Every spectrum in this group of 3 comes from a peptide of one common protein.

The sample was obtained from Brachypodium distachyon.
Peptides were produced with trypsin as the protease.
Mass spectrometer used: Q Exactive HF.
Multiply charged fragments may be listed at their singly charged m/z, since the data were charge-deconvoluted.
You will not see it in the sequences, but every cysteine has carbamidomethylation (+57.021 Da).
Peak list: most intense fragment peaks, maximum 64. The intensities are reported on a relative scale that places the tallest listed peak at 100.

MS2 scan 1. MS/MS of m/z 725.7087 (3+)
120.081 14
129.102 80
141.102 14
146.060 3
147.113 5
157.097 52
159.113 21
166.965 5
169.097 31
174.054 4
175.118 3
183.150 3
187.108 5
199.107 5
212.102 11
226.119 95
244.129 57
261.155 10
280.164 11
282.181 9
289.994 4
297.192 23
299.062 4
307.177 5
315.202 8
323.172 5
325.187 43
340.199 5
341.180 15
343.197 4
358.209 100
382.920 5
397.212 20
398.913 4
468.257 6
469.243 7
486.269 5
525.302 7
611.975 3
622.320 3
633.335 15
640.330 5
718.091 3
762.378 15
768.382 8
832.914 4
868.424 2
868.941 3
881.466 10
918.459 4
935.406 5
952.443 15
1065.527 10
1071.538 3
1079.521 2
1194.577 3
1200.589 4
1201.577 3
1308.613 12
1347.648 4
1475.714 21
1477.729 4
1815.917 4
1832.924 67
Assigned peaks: 120.081 (imm. F); 129.102 (a2); 141.102 (internal-PA-28); 147.113 (y1); 157.097 (b2); 159.113 (internal-VS-28); 169.097 (internal-PA); 187.108 (internal-VS); 212.102 (internal-PN); 226.119 (b3-18); 244.129 (b3); 261.155 (y2); 282.181 (internal-PAL); 315.202 (a4); 325.187 (b4-18); 340.199 (y3-18); 341.180 (y3-17); 343.197 (b4); 358.209 (y3); 468.257 (y4-18); 469.243 (y4-17); 486.269 (y4); 525.302 (internal-PALDK); 633.335 (y5); 640.330 (internal-PALDKD); 762.378 (y6); 832.914 (y13^2); 952.443 (y7); 1065.527 (y8); 1308.613 (y10); 1832.924 (y15)
Possible sequences: {"GVSVPALDKDQLW[Trp->Kynurenin]EFQPNK": "fairly confident, 90%"}

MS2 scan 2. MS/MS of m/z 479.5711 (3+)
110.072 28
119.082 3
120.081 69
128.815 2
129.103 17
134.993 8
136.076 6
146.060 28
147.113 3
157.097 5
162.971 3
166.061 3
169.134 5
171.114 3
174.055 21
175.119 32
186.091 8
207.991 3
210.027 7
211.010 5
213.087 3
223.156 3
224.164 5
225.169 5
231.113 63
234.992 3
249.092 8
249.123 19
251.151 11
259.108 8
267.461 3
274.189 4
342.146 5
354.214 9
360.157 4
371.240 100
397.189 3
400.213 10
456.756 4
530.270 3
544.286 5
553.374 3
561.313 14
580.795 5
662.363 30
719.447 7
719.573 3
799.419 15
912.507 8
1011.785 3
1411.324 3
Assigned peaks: 110.072 (imm. H); 120.081 (imm. F); 175.119 (y1); 223.156 (internal-LH-28); 249.092 (internal-TM[Oxidation]); 249.123 (a2); 251.151 (internal-LH); 259.108 (b2-18); 274.189 (y2); 354.214 (y3-17); 360.157 (b3-18); 371.240 (y3); 400.213 (y6^2); 456.756 (y7^2); 530.270 (y8^2); 544.286 (y4-17); 561.313 (y4); 580.795 (y9^2); 662.363 (y5); 799.419 (y6); 912.507 (y7)
Possible sequences: {"EFTM[Oxidation]LHTW[Trp->Kynurenin]PVR": "fairly confident, 90%"}

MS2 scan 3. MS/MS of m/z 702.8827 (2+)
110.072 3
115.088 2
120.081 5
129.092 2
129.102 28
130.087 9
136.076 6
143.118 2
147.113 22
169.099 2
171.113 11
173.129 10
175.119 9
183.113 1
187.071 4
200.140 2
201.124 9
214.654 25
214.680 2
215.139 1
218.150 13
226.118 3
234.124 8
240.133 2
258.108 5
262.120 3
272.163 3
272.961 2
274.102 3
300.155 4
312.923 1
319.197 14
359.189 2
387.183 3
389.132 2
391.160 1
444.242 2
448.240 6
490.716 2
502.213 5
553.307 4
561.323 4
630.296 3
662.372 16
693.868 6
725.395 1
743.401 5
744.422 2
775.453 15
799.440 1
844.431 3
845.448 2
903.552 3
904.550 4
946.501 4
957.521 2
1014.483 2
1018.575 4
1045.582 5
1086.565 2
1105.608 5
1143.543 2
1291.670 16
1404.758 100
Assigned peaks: 129.102 (y1-18); 130.087 (y1-17); 143.118 (a2); 147.113 (y1); 171.113 (b2); 187.071 (internal-GE); 200.140 (y2-18); 201.124 (y2-17); 215.139 (internal-IT); 218.150 (y2); 272.163 (a3); 274.102 (internal-GES); 300.155 (b3); 319.197 (y3); 359.189 (a4); 387.183 (b4); 389.132 (internal-GESD); 444.242 (internal-SDKI); 448.240 (y4); 502.213 (b5); 553.307 (y10^2); 561.323 (y5); 662.372 (y6); 693.868 (precursor-18^2); 775.453 (y7); 844.431 (b8); 903.552 (y8); 957.521 (b9); 1018.575 (y9); 1086.565 (b10); 1105.608 (y10); 1291.670 (y12); 1404.758 (precursor)
Possible sequences: {"LGESDKITLETAK": "confident, 99%"}

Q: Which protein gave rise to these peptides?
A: V-type proton ATPase catalytic subunit A (LOC100842214, I1GVU2).

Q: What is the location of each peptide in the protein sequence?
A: GVSVPALDKDQLWEFQPNK (122-140), EFTMLHTWPVR (202-212), LGESDKITLETAK (502-514).

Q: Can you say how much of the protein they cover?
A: Of the 621 residues in the protein, the peptides cover 43, or 7%.